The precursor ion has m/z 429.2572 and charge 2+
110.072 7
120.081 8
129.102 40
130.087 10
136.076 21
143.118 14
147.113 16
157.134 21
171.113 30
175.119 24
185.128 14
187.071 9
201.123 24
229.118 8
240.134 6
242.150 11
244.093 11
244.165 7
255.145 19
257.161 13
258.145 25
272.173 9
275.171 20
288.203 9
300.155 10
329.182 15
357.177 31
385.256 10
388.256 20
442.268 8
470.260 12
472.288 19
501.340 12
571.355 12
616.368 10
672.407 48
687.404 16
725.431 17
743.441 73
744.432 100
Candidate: LGADIIQK [0.99]
Elemental formula: C38H68N10O12
Mass error: -2.3 ppm
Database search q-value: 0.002
Neutral mass: 856.500 Da
Interpreted peaks:
m/z 147.113: y1
m/z 275.171: y2
m/z 388.256: y3
m/z 501.340: y4
m/z 616.368: y5
m/z 687.404: y6
m/z 744.432: y7
m/z 171.113: b2
m/z 242.150: b3
m/z 357.177: b4
m/z 470.260: b5
m/z 129.102: y1-18
m/z 130.087: y1-17
m/z 257.161: y2-18
m/z 258.145: y2-17
m/z 143.118: a2
m/z 329.182: a4
m/z 442.268: a5
m/z 187.071: internal AD
m/z 201.123: internal DI-28
m/z 229.118: internal DI
m/z 244.093: internal GAD
m/z 300.155: internal ADI

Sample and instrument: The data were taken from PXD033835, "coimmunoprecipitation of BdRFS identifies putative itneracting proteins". The sample analysed here came from Brachypodium distachyon. Experimental condition: material: leaf; health: healthy; extract: co-immunoprecipitation eluate, in-gel trypsin digest. The proteins underwent trypsin digestion. The instrument was Q Exactive HF. Charge deconvolution was applied to those fragments whose charge was readable.